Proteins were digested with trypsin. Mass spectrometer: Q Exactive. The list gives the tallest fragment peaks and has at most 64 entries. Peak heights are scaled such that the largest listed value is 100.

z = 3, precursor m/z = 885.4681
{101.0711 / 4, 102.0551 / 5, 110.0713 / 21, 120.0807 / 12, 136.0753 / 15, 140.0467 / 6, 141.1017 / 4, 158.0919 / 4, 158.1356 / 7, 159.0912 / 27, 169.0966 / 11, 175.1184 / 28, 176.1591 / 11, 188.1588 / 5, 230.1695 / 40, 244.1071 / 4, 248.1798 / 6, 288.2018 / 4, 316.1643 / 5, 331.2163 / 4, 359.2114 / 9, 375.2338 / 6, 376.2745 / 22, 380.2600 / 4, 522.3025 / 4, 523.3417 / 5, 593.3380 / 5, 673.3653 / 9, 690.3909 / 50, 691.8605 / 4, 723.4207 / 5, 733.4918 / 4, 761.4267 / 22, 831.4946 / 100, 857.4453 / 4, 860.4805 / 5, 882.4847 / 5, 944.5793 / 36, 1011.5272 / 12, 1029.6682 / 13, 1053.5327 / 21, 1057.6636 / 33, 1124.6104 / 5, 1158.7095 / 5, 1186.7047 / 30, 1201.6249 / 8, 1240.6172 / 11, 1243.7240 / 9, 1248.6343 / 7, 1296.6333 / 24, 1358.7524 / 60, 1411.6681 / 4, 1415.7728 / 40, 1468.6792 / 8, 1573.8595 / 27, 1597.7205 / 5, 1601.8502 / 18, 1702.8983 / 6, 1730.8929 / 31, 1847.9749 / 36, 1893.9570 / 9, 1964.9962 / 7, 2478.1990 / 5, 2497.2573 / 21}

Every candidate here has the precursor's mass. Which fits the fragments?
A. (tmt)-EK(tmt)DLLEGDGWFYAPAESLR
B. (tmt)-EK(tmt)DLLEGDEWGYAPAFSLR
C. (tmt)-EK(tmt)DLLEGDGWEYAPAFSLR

Option C: (tmt)-EK(tmt)DLLEGDGWEYAPAFSLR.

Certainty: 99%
Interpreted peaks:
ion	m/z
imm. E	102.0551
imm. F	120.0807
imm. Y	136.0753
int. AP-CO	141.1017
y1-NH3	158.0919
imm. W	159.0912
int. AP	169.0966
y1	175.1184
whole tag	230.1695
int. GW	244.1071
y2	288.2018
int. PAF	316.1643
a1	331.2163
b1	359.2114
y3	375.2338
y4	522.3025
y5	593.3380
y6-NH3	673.3653
y6	690.3909
y7	761.4267
b3	831.4946
b11-NH3++	857.4453
b4	944.5793
a5	1029.6682
y9	1053.5327
b5	1057.6636
a6	1158.7095
b6	1186.7047
b7	1243.7240
y11	1296.6333
b8	1358.7524
y12	1411.6681
b9	1415.7728
y13	1468.6792
a10	1573.8595
y14	1597.7205
b10	1601.8502
a11	1702.8983
b11	1730.8929
b12	1893.9570
b13	1964.9962